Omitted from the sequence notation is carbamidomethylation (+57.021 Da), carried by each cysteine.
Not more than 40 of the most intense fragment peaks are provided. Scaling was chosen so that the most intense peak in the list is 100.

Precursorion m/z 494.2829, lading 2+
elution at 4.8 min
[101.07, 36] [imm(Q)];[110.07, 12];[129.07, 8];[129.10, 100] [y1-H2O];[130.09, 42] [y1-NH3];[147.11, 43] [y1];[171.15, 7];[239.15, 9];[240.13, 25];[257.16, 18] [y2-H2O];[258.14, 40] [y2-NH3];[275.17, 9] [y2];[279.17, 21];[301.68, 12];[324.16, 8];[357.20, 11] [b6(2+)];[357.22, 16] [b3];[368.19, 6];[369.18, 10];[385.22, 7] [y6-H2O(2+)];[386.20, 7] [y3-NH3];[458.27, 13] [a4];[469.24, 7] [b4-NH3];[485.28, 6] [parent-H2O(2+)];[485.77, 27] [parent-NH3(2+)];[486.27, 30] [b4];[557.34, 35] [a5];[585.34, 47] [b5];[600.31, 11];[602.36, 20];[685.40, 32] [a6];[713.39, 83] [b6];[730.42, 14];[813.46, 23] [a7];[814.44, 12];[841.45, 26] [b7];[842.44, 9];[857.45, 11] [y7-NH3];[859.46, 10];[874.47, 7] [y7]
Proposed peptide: LSREVQQK
Probability correct: 0.99
Calculated mass: 986.5509 Da | Error: +0.4 ppm | Taxon: Mus musculus | Precursor neutral mass: 986.551 Da | Specificity: one end was not made by the enzyme | Stretches of unproven order: S2-R3

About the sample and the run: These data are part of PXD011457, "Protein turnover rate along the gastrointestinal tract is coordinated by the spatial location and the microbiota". Origin (species): Mus musculus. The sample: treatment: germ-free. The digest was prepared with trypsin. The spectra were recorded with HCD fragmentation.